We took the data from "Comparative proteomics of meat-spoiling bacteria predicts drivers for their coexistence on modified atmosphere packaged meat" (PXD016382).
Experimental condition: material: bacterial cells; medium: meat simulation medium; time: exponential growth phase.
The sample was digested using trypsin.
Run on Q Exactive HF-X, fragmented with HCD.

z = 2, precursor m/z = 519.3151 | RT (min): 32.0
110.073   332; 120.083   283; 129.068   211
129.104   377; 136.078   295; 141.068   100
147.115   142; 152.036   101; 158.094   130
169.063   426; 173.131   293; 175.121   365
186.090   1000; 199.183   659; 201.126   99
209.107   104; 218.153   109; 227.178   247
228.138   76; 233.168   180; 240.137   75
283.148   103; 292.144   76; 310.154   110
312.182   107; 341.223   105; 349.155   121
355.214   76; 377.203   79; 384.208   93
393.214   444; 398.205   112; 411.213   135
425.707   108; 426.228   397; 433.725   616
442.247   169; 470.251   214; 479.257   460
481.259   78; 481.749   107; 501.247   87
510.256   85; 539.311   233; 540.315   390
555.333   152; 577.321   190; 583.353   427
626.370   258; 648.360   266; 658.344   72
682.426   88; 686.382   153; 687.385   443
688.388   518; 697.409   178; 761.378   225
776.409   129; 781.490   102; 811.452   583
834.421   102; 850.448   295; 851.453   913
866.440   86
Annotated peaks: {"y1 +K": 147.115, "y2 +A": 218.153, "y3 +H": 355.214, "y4 +S": 442.247, "y5 +I": 555.333, "y6 +A": 626.370, "y7 +A": 697.409, "y8 +N": 811.452, "b2 +LL": 227.178, "b3 +N": 341.223, "y1-H2O": 129.104, "y2-NH3": 201.126, "a2": 199.183, "H immonium": 110.073}
Sequence: LLNAAISHAK
How sure: confident, 99%
Chemical formula: C46H80N14O13
Calculated monoisotopic mass: 1036.6029 Da
Share of listed intensity explained: 23%
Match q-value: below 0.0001
Order not fixed by the main ion series: none